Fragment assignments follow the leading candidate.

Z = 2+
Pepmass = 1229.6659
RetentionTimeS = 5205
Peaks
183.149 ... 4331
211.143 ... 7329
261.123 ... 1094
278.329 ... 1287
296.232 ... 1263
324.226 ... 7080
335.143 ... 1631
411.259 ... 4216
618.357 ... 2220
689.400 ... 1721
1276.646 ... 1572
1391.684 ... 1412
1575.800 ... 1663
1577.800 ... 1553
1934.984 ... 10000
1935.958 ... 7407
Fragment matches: 183.149 (internal IP-CO) | 211.143 (internal IP) | 261.123 (internal PY) | 324.226 (internal IPI) | 411.259 (b4+) | 618.357 (y5+) | 689.400 (y6+) | 1276.646 (y12+) | 1391.684 (y13+) | 1575.800 (y15+) | 1934.984 (y18+)
Suggested sequence: SIPIIPYVLADANSSIDAPFNIK
ID confidence: 90%
Chemical formula: C114H180N26O34; Calculated monoisotopic mass: 2457.3155 Da; Precursor error: +0.7 ppm; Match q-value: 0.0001; Residues whose order the peaks leave open: S1-I4, P6-V8, L9-A10, A12-D17, P19-K23

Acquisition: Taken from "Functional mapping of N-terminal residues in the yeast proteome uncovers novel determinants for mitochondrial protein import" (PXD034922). The sample analysed here came from Saccharomyces cerevisiae. IgG affinity purification of protein A-tagged NAT subunits with ribosomes; overnight trypsin digestion; nanoLC C18 50 cm column, 98 min gradient; Q Exactive Plus, positive mode, Top20 data-dependent HCD. Recorded for this sample: strain: BY4741; material: cells; genotype: NAT3-protein A tagged; treatment: bait Nat3p (NatB); extract: IgG affinity purification of translating ribosomes (sel-TRAP). Peptides were generated by digestion with trypsin. Peptides were fragmented with HCD.